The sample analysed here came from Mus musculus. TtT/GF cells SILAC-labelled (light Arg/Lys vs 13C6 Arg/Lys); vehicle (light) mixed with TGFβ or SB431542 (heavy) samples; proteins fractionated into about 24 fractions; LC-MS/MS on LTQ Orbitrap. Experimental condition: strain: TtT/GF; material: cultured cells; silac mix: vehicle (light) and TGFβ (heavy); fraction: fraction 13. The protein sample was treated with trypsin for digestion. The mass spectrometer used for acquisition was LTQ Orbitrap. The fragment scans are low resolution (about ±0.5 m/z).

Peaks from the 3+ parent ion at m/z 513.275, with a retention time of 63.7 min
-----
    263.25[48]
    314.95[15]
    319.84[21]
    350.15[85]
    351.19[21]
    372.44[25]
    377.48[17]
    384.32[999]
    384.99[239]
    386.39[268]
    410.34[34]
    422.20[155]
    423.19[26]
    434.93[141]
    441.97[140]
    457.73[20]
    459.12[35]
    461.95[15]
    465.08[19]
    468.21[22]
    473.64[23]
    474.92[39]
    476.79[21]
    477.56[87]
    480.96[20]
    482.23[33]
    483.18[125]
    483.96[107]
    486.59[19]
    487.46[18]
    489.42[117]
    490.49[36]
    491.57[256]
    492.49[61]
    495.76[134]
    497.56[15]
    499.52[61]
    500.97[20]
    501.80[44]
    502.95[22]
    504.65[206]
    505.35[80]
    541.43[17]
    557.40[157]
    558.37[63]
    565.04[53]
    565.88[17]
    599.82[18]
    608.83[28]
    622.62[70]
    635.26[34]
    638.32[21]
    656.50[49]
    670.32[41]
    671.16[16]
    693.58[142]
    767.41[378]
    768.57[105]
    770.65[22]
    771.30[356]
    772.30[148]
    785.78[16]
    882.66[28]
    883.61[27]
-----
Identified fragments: 410.34 is y4; 557.40 is y5 +F; 670.32 is y6 +L; 767.41 is y7 +P; 384.32 is y7²⁺; 882.66 is y8 +D; 441.97 is y8²⁺; 422.20 is b4; 771.30 is b7 +SFD; 386.39 is b7²⁺; 434.93 is b8²⁺ +P; 491.57 is b9²⁺ +L; 693.58 is b13²⁺; 638.32 is b6-H2O; 423.19 is b4 iso1; 558.37 is y5 iso1; 671.16 is y6 iso1; 768.57 is y7 iso1; 772.30 is b7 iso1
Best hit: NHAVSFDPLFSAVK[Label:13C(6)] [99%]
Mods: a heavy SILAC label on K14 | Elemental formula: C65[13C]6H106N18O20 | Calculated mass: 1536.8032 Da | Backbone bonds with an ion: 7 of 13